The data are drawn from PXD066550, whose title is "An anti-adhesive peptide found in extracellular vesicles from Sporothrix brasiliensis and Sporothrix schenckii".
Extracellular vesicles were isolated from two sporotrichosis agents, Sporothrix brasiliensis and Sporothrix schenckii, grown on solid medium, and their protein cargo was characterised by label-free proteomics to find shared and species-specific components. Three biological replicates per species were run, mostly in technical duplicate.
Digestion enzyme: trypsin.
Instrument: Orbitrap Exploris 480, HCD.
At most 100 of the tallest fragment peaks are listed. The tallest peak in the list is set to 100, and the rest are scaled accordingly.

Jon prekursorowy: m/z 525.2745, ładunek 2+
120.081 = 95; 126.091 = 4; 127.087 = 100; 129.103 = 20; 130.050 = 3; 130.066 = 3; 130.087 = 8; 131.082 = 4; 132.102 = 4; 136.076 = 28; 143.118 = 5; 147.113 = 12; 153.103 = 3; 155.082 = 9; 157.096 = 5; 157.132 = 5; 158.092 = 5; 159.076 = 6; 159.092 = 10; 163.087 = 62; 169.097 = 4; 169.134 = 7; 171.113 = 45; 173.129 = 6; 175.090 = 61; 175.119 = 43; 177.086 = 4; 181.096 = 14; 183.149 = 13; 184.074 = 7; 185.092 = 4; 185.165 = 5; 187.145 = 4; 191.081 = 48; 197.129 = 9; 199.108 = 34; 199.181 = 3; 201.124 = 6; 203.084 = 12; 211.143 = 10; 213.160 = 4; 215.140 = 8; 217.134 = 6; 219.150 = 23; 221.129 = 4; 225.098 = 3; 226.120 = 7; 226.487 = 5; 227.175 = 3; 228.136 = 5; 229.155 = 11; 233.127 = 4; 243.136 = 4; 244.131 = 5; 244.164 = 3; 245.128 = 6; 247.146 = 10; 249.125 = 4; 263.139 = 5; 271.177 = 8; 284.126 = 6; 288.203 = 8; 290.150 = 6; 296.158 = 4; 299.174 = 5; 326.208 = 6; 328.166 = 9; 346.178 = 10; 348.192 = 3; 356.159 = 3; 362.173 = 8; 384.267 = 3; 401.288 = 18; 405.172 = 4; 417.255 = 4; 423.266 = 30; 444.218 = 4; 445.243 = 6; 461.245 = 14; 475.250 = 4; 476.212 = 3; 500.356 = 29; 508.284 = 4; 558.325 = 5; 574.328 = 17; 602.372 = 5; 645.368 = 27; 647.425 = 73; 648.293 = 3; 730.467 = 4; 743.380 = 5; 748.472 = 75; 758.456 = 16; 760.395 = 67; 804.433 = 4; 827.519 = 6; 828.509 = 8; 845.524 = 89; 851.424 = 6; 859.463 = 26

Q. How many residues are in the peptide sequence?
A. Residue count: 9.

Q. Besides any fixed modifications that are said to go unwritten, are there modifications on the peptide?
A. Yes. Reportable: carbamylation on the N-terminus.

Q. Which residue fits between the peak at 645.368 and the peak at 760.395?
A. The residue matching the gap of 115.027 is aspartate (D), residue mass 115.027.

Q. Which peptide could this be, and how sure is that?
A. (carb)-FVDALNATR, probability 85%

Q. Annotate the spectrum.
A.
  175.119 y1
  461.245 y4
  574.328 y5
  645.368 y6
  760.395 y7
  859.463 y8
  191.081 b1
  290.150 b2
  476.212 b4
  158.092 y1-NH3
  444.218 y4-NH3
  163.087 a1
  299.174 ALN internal
  120.081 F immonium

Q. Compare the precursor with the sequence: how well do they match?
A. With a calculated m/z of 525.2724, the error comes to +4.1 ppm.

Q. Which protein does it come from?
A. Chaperonin (HSP60, A0ABP0BD99, Sporothrix eucalyptigena), residues 430 to 438; the same sequence is also encoded elsewhere (other genes: 1).

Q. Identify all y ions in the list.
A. y1, y4, y5, y6, y7 and y8.